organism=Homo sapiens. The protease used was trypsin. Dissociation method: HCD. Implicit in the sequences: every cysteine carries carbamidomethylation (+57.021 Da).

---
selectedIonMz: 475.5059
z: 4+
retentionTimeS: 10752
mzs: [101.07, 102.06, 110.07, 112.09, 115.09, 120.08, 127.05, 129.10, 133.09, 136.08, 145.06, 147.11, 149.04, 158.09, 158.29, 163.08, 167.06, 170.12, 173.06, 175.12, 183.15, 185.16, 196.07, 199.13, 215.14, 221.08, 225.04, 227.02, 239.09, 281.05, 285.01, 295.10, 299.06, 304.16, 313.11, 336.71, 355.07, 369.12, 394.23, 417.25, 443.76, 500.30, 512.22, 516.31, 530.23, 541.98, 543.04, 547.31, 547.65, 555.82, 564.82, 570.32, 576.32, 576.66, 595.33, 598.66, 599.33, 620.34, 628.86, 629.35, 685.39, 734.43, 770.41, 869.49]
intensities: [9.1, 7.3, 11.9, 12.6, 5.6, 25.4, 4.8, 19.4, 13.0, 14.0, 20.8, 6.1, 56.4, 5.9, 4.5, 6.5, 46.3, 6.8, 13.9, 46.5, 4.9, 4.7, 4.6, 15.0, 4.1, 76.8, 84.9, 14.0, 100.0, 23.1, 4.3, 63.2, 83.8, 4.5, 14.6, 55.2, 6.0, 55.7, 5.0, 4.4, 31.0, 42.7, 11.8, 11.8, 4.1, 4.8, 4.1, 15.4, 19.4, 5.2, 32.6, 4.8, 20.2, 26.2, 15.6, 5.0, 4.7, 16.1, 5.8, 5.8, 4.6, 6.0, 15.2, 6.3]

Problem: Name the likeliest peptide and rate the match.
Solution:
  DGSNRLQELVDRVLER | high, 99%

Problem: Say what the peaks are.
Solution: immonium Q at 101.07; immonium E at 102.06; immonium R-NH3 at 112.09; a(2)+ at 145.06; y(1)-NH3+ at 158.09; b(2)+ at 173.06; y(1)+ at 175.12; y(2)+ at 304.16; y(5)++ at 336.71; y(6)++ at 394.23; y(3)+ at 417.25; y(7)++ at 443.76; y(8)++ at 500.30; b(5)-H2O+ at 512.22; y(4)+ at 516.31; b(5)+ at 530.23; y(13)+++ at 547.31; y(13)+++ 13C at 547.65; y(9)-H2O++ at 555.82; y(9)++ at 564.82; y(14)+++ at 576.32; y(14)+++ 13C at 576.66; y(15)+++ at 595.33; y(10)-NH3++ at 620.34; y(10)++ at 628.86; y(11)++ at 685.39; y(6)-NH3+ at 770.41; y(7)-NH3+ at 869.49